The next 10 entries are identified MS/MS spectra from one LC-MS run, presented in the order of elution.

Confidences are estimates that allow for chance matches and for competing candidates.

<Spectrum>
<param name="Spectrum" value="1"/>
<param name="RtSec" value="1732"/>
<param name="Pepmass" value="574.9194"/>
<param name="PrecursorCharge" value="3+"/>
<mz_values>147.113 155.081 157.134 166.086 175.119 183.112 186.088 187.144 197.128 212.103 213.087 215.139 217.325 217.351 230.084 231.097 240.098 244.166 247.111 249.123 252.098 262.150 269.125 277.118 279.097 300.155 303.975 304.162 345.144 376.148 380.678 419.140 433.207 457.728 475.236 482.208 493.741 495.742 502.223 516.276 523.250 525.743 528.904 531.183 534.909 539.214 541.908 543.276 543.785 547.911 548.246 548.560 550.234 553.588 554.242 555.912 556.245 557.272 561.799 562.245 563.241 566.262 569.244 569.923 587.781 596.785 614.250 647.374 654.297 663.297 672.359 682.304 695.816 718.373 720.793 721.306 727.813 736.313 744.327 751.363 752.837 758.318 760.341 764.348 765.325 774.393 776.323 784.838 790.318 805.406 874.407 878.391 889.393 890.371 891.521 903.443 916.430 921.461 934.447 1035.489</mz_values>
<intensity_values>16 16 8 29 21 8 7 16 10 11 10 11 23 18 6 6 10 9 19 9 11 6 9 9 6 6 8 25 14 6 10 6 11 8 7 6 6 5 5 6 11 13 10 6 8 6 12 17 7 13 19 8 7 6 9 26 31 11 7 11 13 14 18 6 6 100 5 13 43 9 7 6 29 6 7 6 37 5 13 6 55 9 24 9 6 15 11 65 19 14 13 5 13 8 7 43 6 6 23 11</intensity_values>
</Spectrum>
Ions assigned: y1 at 175.119; y2 at 304.162; y3 at 433.207; y4 at 562.245; y5 at 663.297; y6 at 760.341; y6^2 at 380.678; y7 at 889.393; y8^2 at 523.250; y9^2 at 596.785; y10^2 at 654.297; y11^2 at 727.813; y12^2 at 784.838; y13^3 at 555.912; b2 at 155.081; b3 at 269.125; b5 at 531.183; b8^2 at 482.208; y9-H2O^2 at 587.781; y11-CH4SO^2 at 695.816; y12-CH4SO^2 at 752.837; y12-NH3^2 at 776.323; b3-NH3 at 252.098; precursor-CH4SO^3 at 553.588; precursor-NH3^3 at 569.244; int. DFRE at 548.246; y13^3+i at 556.245
Likeliest peptide: GPNM(ox)DFREPTEEER (prob. 99%)
Chemical formula: C70H107N21O28S; Calculated monoisotopic mass: 1721.7315 Da; Error: +2.8 ppm

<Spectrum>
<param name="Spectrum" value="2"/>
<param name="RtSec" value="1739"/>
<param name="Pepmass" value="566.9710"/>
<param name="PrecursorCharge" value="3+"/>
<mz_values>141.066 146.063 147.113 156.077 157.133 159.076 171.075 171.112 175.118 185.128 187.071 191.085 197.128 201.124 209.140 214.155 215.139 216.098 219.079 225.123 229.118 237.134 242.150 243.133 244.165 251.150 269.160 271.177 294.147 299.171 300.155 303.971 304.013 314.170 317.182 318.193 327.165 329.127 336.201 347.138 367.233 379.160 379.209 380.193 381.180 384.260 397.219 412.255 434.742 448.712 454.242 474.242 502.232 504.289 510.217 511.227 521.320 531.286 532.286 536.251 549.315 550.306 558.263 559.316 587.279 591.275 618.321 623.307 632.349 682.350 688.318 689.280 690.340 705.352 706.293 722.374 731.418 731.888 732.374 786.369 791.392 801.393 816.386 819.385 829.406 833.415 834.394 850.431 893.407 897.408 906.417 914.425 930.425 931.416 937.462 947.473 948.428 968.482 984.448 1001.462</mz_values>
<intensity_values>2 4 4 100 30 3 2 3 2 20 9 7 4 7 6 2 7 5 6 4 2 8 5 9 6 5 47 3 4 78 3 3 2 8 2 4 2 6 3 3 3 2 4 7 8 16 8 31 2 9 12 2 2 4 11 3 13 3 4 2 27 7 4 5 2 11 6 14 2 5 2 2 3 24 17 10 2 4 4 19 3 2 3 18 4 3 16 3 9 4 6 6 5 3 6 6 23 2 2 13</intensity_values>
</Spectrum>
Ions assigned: y1 at 147.113; y2 at 244.165; y9 at 968.482; y13^2 at 682.350; y14^2 at 731.888; b2 at 237.134; b3 at 336.201; b5 at 504.289; b6 at 632.349; b7 at 731.418; b8^2 at 434.742; b3-H2O at 318.193; b10-H2O^2 at 532.286; a2 at 209.140
Likeliest peptide: HVVPAQVHVNGDTTPK (prob. 90%)
Chemical formula: C74H119N23O23; Calculated monoisotopic mass: 1697.8849 Da; Error: +3.7 ppm; Species: Bos taurus
Likely also present: MSQYLESM(ox)K, charge 2, m/z 566.75; its peaks: b2 at 219.079; y2 at 294.147; b3 at 347.138; y3 at 381.180; y5 at 623.307; y6 at 786.369; y7 at 914.425; y8 at 1001.462

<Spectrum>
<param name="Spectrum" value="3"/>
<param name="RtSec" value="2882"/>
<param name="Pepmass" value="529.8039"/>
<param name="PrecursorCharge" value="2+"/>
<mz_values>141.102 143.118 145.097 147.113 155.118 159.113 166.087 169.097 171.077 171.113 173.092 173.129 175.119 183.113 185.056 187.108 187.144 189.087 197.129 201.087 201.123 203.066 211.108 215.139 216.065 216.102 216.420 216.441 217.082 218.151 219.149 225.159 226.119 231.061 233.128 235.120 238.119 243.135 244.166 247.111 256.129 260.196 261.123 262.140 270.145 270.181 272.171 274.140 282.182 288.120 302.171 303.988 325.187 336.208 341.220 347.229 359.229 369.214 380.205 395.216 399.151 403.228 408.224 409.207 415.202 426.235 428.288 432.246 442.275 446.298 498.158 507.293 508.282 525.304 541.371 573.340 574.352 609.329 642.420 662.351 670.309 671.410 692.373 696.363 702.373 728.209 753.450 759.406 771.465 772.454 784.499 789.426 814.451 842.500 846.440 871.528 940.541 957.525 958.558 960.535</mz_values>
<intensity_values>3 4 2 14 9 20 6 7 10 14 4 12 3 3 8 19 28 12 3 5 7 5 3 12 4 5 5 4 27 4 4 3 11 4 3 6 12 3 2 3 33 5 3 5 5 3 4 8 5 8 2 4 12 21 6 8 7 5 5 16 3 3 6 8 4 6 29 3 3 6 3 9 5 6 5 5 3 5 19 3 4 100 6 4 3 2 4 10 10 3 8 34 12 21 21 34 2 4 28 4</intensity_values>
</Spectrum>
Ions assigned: y1 at 175.119; y4 at 442.275; y6 at 692.373; y7 at 789.426; y7^2 at 395.216; b2 at 171.113; b3 at 270.181; a2 at 143.118
Likeliest peptide: VAVPYSPAVR (prob. 90%)
Chemical formula: C49H79N13O13; Calculated monoisotopic mass: 1057.5920 Da; Error: +1.1 ppm; Species: Bos taurus

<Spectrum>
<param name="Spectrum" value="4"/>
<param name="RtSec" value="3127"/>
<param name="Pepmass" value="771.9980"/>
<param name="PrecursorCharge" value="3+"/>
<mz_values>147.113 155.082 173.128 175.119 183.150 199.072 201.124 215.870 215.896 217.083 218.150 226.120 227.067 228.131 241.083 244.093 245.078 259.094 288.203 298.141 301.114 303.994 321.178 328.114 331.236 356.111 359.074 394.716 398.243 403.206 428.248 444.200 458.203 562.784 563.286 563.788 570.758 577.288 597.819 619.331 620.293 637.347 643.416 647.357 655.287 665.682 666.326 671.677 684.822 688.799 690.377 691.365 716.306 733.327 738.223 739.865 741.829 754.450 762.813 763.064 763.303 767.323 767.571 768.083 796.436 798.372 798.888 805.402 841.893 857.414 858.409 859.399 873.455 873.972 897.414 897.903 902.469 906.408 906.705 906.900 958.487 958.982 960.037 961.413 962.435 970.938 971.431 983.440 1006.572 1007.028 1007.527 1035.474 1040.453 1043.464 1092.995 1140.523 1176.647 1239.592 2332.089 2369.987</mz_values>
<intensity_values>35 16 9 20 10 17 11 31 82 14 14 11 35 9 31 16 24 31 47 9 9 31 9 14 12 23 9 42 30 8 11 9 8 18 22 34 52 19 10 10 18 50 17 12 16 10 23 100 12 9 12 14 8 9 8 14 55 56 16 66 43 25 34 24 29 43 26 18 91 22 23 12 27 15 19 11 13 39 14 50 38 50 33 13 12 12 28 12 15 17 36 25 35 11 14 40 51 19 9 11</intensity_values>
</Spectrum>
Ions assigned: y1 at 147.113; y5 at 577.288; y6 at 690.377; y7 at 805.402; y7^2 at 403.206; y10 at 1140.523; y10^2 at 570.758; y11 at 1239.592; y11^2 at 620.293; y12^2 at 684.822; y13^2 at 741.829; y14^2 at 798.372; y15^2 at 841.893; y16^2 at 906.408; y17^2 at 970.938; y18^2 at 1035.474; b2 at 245.078; y13-NH3^2 at 733.327; y16-H2O^2 at 897.414; y16-NH3^2 at 897.903; y17-NH3^2 at 962.435; b2-H2O at 227.067; b3-H2O at 356.111; a2 at 217.083
Likeliest peptide: EDEEESLNEVGYDDIGGC(cam)RK (prob. 99%)
Chemical formula: C93H144N26O41S; Calculated monoisotopic mass: 2312.9703 Da; Error: +0.8 ppm; Species: Bos taurus

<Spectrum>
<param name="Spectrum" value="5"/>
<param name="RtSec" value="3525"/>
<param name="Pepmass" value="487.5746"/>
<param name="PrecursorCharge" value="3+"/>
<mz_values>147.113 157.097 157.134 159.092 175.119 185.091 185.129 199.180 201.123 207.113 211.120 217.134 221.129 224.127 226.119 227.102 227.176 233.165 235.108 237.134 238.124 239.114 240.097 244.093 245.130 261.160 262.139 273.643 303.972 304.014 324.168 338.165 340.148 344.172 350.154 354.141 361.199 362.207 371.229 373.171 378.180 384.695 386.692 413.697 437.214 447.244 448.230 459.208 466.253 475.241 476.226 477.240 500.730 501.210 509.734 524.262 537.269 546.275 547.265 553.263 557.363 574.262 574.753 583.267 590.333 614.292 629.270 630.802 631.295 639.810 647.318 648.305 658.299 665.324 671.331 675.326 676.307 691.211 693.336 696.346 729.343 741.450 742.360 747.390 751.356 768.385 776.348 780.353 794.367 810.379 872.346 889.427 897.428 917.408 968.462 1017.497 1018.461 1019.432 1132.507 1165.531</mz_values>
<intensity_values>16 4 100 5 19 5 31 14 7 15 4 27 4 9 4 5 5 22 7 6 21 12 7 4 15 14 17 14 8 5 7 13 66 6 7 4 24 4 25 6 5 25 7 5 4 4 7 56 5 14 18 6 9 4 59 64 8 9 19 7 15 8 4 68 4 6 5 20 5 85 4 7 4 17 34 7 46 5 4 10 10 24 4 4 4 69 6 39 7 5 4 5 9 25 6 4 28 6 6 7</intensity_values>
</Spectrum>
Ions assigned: y1 at 175.119; y2 at 361.199; y3 at 524.262; y4 at 671.331; y5 at 768.385; y5^2 at 384.695; y6 at 897.428; y7 at 968.462; y8^2 at 553.263; b6 at 693.336; y2-NH3 at 344.172; y5-NH3 at 751.356; b2-H2O at 239.114; b2-NH3 at 240.097; b4-H2O at 475.241; b4-NH3 at 476.226; b4-H2O^2 at 238.124; b5-H2O at 546.275; b5-NH3 at 547.265; b5-H2O^2 at 273.643; b6-H2O at 675.326; b6-NH3 at 676.307; b6-H2O^2 at 338.165; b7-H2O^2 at 386.692; int. VHAE at 437.214; imm. W at 159.092
Likeliest peptide: QQVHAEPFYWR (prob. 99%)
Chemical formula: C69H93N19O17; Calculated monoisotopic mass: 1459.6997 Da; Error: +1.6 ppm; Species: Bos taurus

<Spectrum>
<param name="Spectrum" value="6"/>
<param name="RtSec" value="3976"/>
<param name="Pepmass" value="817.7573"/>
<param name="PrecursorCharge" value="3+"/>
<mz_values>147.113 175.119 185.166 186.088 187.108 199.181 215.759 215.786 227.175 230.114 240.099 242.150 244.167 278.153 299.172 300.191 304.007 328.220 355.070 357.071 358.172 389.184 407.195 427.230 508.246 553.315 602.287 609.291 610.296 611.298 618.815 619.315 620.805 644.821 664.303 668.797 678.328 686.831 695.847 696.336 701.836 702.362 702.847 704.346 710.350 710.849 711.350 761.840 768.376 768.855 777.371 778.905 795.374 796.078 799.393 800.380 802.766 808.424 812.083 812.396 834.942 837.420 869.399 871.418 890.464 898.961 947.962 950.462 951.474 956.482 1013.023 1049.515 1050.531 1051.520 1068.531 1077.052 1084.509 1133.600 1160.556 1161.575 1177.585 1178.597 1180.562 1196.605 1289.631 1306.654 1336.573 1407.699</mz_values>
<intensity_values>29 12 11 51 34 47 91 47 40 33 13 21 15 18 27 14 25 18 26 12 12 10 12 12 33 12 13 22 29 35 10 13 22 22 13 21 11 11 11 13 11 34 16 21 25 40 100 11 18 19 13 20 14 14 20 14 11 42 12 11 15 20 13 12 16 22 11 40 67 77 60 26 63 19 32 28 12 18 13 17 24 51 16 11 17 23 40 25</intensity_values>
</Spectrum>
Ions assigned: y1 at 147.113; y14^2 at 834.942; y15^2 at 898.961; y16^2 at 956.482; y17^2 at 1013.023; y18^2 at 1077.052; y19^2 at 1133.600; b2 at 186.088; b3 at 299.172; b4 at 427.230; y16-NH3^2 at 947.962; y18-NH3^2 at 1068.531; precursor-NH3^3 at 812.083
Likeliest peptide: ANLQIDQLNTDLNLERSHTQK (prob. 90%)
Chemical formula: C102H171N33O37; Calculated monoisotopic mass: 2450.2514 Da; Error: -0.5 ppm
Likely also present: LLTQQVNNLTTEMK, charge 2, m/z 816.94; its peaks: b2 at 227.175; y2 at 278.153; y3 at 407.195; y4 at 508.246; y5 at 609.291; y8 at 950.462; y10 at 1177.585

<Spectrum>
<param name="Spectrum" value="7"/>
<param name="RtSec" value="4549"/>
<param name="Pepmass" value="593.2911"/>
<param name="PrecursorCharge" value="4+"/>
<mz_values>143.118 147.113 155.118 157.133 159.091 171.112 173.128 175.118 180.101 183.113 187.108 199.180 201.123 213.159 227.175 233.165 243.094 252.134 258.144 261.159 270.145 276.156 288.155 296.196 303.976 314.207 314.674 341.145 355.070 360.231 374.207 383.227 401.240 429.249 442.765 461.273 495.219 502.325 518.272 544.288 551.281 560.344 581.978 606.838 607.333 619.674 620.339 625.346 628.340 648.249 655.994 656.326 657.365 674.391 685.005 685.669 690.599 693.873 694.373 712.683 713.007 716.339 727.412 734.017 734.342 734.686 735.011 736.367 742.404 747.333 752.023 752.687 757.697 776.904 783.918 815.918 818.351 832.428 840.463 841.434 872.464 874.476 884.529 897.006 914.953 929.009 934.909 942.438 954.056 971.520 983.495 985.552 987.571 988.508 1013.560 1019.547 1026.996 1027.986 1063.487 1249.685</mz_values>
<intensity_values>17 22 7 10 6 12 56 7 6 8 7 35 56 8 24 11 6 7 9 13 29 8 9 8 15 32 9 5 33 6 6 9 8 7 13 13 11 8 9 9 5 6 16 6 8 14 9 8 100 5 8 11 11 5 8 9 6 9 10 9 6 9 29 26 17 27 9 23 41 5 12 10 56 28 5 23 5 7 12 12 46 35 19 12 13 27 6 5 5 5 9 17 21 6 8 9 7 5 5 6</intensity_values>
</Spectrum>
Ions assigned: y1 at 147.113; y2 at 276.156; y4 at 502.325; y9^2 at 606.838; y12^2 at 776.904; y12^3 at 518.272; y13^2 at 841.434; y14^2 at 914.953; y15^2 at 983.495; y15^3 at 655.994; y16^2 at 1026.996; y16^3 at 685.005; y17^3 at 734.017; y18^3 at 757.697; b2 at 171.112; b7 at 818.351; b15^2 at 934.909; y2-H2O at 258.144; y13-H2O^2 at 832.428; a2 at 143.118; y15^3+i at 656.326
Likeliest peptide: VAM(ox)SHFEPNEYIRYDLLEK (prob. 99%)
Chemical formula: C107H160N26O33S; Calculated monoisotopic mass: 2369.1362 Da; Error: -0.4 ppm; Species: Bos taurus
Likely also present: LSSLIIIM(ox)PHHVEPLERLEK, charge 4, m/z 593.34; its peaks: b2 at 201.123; b3 at 288.155; b4 at 401.240; y8 at 1013.560; y10 at 1249.685

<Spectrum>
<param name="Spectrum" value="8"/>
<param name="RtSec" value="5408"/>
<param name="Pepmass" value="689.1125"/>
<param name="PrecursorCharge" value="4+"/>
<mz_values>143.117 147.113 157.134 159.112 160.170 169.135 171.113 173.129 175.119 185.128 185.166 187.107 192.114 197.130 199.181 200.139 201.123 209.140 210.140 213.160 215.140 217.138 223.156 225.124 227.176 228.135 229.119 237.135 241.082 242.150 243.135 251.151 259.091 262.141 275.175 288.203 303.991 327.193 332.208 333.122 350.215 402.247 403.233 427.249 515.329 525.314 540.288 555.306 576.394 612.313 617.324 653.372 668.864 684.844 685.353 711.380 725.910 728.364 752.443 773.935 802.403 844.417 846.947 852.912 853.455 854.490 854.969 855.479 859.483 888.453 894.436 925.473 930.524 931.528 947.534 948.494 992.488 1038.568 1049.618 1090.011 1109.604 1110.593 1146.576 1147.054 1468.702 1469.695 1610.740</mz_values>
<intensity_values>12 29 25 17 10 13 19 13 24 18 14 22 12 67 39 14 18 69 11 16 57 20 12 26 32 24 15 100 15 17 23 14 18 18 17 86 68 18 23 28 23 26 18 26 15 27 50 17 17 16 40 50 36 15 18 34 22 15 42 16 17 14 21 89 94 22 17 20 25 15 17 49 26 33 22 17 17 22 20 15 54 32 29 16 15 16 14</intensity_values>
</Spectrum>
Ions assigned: y1 at 175.119; y2 at 288.203; y3 at 403.233; y4 at 540.288; y5 at 653.372; y5^2 at 327.193; y6 at 752.443; y7^2 at 427.249; y9 at 1049.618; y9^2 at 525.314; b2 at 237.135; b3 at 350.215; b5 at 576.394; b16^2 at 852.912; b3-H2O at 332.208; b16-NH3^2 at 844.417; b19-H2O^2 at 992.488; a2 at 209.140; precursor-NH3^4 at 684.844
Likeliest peptide: HVIIIMTDGLHNMGGDPVTVIHDIR (prob. 90%)
Chemical formula: C120H197N35O35S2; Calculated monoisotopic mass: 2752.4153 Da; Error: +2.0 ppm; Species: Bos taurus

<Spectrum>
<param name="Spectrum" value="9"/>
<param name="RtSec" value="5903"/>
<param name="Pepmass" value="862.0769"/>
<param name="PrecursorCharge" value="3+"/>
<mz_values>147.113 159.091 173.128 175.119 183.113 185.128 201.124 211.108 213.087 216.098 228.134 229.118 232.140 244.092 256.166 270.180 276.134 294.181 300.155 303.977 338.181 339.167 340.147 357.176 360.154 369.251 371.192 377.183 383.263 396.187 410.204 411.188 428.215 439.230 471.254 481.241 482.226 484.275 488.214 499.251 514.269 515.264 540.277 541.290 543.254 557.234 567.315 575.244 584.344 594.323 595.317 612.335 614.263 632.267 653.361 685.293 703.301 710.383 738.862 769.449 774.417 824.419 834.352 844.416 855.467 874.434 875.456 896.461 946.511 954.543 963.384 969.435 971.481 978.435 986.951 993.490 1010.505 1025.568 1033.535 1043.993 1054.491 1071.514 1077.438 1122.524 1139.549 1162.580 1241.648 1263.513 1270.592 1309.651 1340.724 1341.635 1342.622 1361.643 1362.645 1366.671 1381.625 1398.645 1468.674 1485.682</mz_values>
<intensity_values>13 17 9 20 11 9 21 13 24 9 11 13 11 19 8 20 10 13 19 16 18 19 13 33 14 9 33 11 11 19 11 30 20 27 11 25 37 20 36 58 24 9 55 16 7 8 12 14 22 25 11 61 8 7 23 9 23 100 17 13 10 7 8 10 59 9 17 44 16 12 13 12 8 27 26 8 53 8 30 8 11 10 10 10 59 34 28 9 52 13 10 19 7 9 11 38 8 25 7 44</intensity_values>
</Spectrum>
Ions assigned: y1 at 175.119; y2 at 338.181; y3 at 439.230; y4 at 540.277; y5 at 653.361; y6 at 710.383; y7 at 896.461; y8 at 1010.505; y9 at 1139.549; y10 at 1270.592; y11 at 1341.635; y12 at 1398.645; y13 at 1485.682; y17^2 at 986.951; b2 at 244.092; b3 at 357.176; b4 at 428.215; b5 at 499.251; b6 at 612.335; b8 at 824.419; b9 at 971.481; y9-NH3 at 1122.524; y12-NH3 at 1381.625; y17-NH3^2 at 978.435; b3-H2O at 339.167; b3-NH3 at 340.147; b4-H2O at 410.204; b4-NH3 at 411.188; b5-H2O at 481.241; b5-NH3 at 482.226; b6-H2O at 594.323; a2 at 216.098; a5 at 471.254; a6 at 584.344; int. LA at 185.128; int. DL-CO at 201.124; int. PD at 213.087; int. DL at 229.118; int. LAA at 256.166; int. FQ at 276.134; int. DLA at 300.155; int. PDF at 360.154; int. LAAI at 369.251; int. DLAA at 371.192; int. PDFQ at 488.214; int. PDFQS at 575.244; int. PDFQSG at 632.267; imm. W at 159.091
Likeliest peptide: QDLAAIPDFQSGAMENWGLTTYR (prob. 99%)
Chemical formula: C114H170N30O37S; Calculated monoisotopic mass: 2583.2064 Da; Error: +1.0 ppm; Species: Bos taurus

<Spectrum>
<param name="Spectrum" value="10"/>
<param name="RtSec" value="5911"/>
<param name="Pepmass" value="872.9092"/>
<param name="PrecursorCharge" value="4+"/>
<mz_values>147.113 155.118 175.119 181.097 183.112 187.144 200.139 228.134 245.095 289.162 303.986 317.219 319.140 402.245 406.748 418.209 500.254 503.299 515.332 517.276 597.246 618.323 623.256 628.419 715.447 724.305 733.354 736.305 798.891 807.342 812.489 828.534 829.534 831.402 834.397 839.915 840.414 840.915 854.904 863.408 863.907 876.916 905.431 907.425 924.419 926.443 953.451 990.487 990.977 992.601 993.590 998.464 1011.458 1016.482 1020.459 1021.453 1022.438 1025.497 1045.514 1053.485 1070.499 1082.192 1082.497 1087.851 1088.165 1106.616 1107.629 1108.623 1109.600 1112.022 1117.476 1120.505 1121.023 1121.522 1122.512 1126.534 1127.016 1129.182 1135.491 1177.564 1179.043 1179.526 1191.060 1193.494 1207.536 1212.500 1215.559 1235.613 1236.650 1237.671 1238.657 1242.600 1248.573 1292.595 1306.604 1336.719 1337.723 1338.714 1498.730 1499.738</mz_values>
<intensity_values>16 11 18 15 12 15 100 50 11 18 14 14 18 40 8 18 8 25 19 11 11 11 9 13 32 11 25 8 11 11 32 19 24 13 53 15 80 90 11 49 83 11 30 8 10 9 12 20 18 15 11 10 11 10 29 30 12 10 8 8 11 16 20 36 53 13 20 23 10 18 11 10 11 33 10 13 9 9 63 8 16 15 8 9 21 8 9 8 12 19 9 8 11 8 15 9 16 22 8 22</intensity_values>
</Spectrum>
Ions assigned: y1 at 147.113; y3 at 317.219; y4 at 503.299; y5 at 618.323; y6 at 733.354; y7 at 834.397; y8 at 905.431; y9 at 1020.459; y10 at 1135.491; y11 at 1248.573; b2 at 228.134; b16^2 at 926.443; b17^2 at 990.487; b18^2 at 1070.499; b19^2 at 1121.023; b20^2 at 1177.564; b22^2 at 1292.595; y10-H2O at 1117.476; b19-H2O^2 at 1112.022; a2 at 200.139
Likeliest peptide: NLSQILSDREEIAHNMQC(cam)TLDDATDDWGIK (prob. 90%)
Chemical formula: C145H230N42O54S2; Calculated monoisotopic mass: 3487.5984 Da; Error: +2.7 ppm; Species: Bos taurus

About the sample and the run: Sample from Bos taurus. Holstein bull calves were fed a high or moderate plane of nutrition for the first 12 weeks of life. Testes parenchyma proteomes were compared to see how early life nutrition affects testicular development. Digest: trypsin. These are HCD spectra acquired on Q Exactive.